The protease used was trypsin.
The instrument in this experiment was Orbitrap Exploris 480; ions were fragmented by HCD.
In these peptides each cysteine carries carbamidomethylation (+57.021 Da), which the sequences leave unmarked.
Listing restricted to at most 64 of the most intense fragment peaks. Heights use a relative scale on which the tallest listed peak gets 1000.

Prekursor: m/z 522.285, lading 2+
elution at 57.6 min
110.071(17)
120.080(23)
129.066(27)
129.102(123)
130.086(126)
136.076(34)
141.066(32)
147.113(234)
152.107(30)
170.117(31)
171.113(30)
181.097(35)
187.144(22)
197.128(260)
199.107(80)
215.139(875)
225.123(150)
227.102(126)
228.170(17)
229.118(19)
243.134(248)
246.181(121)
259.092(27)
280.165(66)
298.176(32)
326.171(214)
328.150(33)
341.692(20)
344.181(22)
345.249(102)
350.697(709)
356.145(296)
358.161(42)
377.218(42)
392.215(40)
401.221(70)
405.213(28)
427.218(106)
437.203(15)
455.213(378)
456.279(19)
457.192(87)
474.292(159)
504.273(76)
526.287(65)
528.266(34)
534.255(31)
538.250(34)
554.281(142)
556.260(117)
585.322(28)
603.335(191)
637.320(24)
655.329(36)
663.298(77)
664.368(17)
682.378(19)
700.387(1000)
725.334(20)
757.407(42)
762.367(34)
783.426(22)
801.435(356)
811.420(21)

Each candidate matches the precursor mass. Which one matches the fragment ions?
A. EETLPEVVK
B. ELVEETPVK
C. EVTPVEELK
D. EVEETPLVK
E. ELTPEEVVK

E. b and y ions with a match: 5 for A, 5 for B, 5 for C, 4 for D and 11 for E.

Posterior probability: 0.99
Fragment annotation: y(6) = 700.387, a(2) = 215.139, y(6)^2 = 350.697, int(PEEV) = 455.213, y(7) = 801.435, int(PEE) = 356.145, b(2) = 243.134, y(1) = 147.113, b(3)-H2O = 326.171, y(5) = 603.335, y(4) = 474.292, b(2)-H2O = 225.123, int(PEEVV) = 554.281, int(PE) = 227.102, y(1)-NH3 = 130.086, y(1)-H2O = 129.102, y(2) = 246.181, y(3) = 345.249, int(TPEE) = 457.192, int(TP) = 199.107, y(7)^2 = 401.221, int(EEV) = 358.161, y(7)-H2O^2 = 392.215, int(TP-H2O) = 181.097, int(TPE) = 328.150, int(TP-CO) = 171.113, y(5)-H2O = 585.322, int(EE) = 259.092, y(7)-H2O = 783.426, b(3) = 344.181, y(6)-H2O^2 = 341.692, y(6)-H2O = 682.378, int(EV) = 229.118, y(4)-H2O = 456.279, y(2)-H2O = 228.170